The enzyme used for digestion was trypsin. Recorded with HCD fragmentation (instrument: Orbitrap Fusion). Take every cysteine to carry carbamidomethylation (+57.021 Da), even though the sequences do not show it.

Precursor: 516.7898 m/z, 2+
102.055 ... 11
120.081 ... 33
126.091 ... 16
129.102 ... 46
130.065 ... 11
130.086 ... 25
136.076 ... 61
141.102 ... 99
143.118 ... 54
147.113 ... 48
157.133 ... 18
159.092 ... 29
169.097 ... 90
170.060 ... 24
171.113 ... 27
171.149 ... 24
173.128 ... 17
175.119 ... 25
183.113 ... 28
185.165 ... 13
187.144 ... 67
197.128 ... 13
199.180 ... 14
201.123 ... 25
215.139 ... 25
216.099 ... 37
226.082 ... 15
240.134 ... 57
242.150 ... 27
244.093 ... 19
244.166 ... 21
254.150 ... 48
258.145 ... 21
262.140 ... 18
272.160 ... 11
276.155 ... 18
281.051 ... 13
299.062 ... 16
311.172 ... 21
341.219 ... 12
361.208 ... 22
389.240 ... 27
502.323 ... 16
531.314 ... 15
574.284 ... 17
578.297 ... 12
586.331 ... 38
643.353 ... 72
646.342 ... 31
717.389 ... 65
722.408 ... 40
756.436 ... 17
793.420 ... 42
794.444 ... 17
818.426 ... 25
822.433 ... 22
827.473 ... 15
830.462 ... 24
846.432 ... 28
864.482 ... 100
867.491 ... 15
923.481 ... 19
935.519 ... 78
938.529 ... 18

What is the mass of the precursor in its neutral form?
Using (m/z − 1.00728) × 2, the mass is 1031.565 Da.

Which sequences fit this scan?
PAAAGYLLEK
Match probability: 99%

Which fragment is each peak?
147.113 is y1; 276.155 is y2; 389.240 is y3; 502.323 is y4; 722.408 is y6; 864.482 is y8; 935.519 is y9; 169.097 is b2; 240.134 is b3; 311.172 is b4; 129.102 is y1-H2O; 130.086 is y1-NH3; 258.145 is y2-H2O; 141.102 is a2; 102.055 is imm E; 136.076 is imm Y